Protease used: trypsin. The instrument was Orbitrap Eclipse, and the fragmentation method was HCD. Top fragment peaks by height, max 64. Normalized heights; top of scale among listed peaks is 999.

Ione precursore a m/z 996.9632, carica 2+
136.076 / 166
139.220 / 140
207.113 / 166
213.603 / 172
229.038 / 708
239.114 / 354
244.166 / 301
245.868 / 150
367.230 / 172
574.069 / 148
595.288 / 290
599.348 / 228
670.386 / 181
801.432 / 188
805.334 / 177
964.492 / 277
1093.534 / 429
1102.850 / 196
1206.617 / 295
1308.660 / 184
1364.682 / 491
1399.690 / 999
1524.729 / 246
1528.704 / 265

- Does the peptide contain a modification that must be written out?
  Yes. Modification list: carbamidomethylation on C5.

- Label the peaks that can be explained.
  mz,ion
599.35,y5
670.39,y6 +A
801.43,y7 +M
964.49,y8 +Y
1093.53,y9 +E
1206.62,y10 +I
1364.68,y12 +GT
1524.73,y13 +C(+57.02)
207.11,a2
136.08,Imm-Y

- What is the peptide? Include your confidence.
  AYSFC(+57.02)GTIEYMAPDIVR (99%)

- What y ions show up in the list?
  y5, y6, y7, y8, y9, y10, y12 and y13.

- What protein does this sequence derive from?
  Ribosomal protein S6 kinase alpha-5 (RPS6KA5, O75582), residues 210 to 226.

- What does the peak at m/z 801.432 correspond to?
  m/z 801.432 is due to y7, that is, the last 7 residues (MAPDIVR), charge 1+.